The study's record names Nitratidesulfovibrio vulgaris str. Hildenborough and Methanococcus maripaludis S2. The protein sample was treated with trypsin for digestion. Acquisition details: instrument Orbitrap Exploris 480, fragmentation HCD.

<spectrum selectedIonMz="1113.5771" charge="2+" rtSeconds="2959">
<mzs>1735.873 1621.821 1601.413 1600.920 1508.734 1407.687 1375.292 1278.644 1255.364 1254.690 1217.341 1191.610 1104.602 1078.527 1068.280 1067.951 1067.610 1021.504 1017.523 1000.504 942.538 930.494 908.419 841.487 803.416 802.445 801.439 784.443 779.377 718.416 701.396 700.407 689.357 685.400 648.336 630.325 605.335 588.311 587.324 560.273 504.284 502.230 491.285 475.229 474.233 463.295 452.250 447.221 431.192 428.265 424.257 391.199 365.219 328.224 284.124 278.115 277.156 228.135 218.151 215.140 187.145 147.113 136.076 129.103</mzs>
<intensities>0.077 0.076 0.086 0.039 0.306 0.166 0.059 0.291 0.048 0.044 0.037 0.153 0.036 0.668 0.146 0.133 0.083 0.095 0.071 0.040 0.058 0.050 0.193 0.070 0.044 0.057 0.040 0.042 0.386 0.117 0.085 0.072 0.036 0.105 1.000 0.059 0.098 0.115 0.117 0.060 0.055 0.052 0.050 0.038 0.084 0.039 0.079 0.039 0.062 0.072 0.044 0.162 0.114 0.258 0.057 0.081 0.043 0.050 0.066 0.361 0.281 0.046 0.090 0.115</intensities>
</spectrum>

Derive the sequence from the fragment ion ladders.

Precursor record: m/z 1113.5771 | charge 2+ | neutral mass 2225.140 Da.

y series from the C-terminal end, starting value H2O + H+ (19.018):
y1 147.113: +128.095 = K
y2 218.151: +71.038 = A
y3 365.219: +147.068 = F
y 648.336: +283.117 = tentatively P + W, order unknown
y 779.377: +131.041 = M
y 908.419: +129.042 = E
y 1021.504: +113.085 = L/I
y 1078.527: +57.023 = G
y 1191.610: +113.083 = L/I
y 1278.644: +87.034 = S
y 1407.687: +129.043 = E
y 1508.734: +101.047 = T
y 1621.821: +113.087 = L/I
y 1735.873: +114.052 = N
End of the y ladder to MH+: 490.27 = a gap that this step does not resolve

Start at 1.007 (a proton) and follow the b series from the N-terminus:
b2 215.140: +214.133 = tentatively L/I + T, order unknown
b3 328.224: +113.084 = L/I
b4 491.285: +163.061 = Y
b5 605.335: +114.050 = N
b6 718.416: +113.081 = L/I

Together the steps give <gap 214.133>LYNLTESLGLEM<gap 283.117>FAK, with each open stretch written as its mass. Leu and Ile weigh the same, so both are written L.

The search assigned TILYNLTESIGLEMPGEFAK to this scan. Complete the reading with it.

TI weighs 214.132, for the gap of 214.133.
PGE weighs 283.117, for the gap of 283.117.
Calculated mass 2225.129 Da; observed 2225.140 Da.

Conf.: 99%
Annotated peaks: y1 at 147.113 | y2 at 218.151 | y3 at 365.219 | y6 at 648.336 | y7 at 779.377 | y8 at 908.419 | y9 at 1021.504 | y10 at 1078.527 | y11 at 1191.610 | y12 at 1278.644 | y13 at 1407.687 | y14 at 1508.734 | y15 at 1621.821 | y16 at 1735.873 | b2 at 215.140 | b3 at 328.224 | b4 at 491.285 | b5 at 605.335 | b6 at 718.416 | y1-H2O at 129.103 | y6-H2O at 630.325 | b5-H2O at 587.324 | b6-H2O at 700.407 | b6-NH3 at 701.396 | b7-NH3 at 802.445 | b8-H2O at 930.494 | b9-H2O at 1017.523 | a2 at 187.145 | a4 at 463.295 | internal NL at 228.135 | internal LY at 277.156 | internal YN at 278.115 | internal PGE at 284.124 | internal LYN at 391.199 | internal PGEF at 431.192 | internal PGEFA at 502.230 | internal ILYN at 504.284 | immonium Y at 136.076